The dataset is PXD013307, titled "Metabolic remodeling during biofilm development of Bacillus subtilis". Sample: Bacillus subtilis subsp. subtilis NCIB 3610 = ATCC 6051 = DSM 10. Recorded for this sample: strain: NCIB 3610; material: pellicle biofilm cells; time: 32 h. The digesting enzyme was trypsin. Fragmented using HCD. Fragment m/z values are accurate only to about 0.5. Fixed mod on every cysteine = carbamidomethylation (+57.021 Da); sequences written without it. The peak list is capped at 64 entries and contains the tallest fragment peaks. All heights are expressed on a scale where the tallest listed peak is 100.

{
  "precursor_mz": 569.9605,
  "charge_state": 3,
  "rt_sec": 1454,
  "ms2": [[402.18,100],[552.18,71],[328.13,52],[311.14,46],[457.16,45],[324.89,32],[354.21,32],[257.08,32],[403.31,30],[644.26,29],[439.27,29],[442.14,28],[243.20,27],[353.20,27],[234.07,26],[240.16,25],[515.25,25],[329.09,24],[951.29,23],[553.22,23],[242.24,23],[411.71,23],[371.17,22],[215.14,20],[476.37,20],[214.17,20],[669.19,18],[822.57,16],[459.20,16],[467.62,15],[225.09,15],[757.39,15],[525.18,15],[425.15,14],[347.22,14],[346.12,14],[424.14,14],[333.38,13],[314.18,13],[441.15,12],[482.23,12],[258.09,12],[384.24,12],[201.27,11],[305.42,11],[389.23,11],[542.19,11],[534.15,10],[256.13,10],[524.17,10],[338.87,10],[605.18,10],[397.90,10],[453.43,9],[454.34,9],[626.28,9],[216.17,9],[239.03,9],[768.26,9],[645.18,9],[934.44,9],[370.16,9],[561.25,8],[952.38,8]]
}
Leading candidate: GRNPQT[-18.0106]GEEIEIPASK
Confidence in the match: favoured, 70%
Lower-ranked matches: GRNPQTGE[-18.0106]EIEIPASK [outside chance, 15%]
These differ only in where the modification sits.
Protein match: DNA-binding protein HU 1 (hbs, P08821); Residues: 60-75; Organism: Bacillus subtilis
Fragment ions for the first candidate:
214.17,b2
234.07,y2
311.14,b3-NH3
328.13,b3
347.22,b7 2+
402.18,y4
403.31,y4 isotope
411.71,b8 2+
425.15,b4
476.37,b9 2+
515.25,y5
626.28,y6-H2O
644.26,y6
645.18,y6 isotope
757.39,y7
951.29,b9
952.38,b9 isotope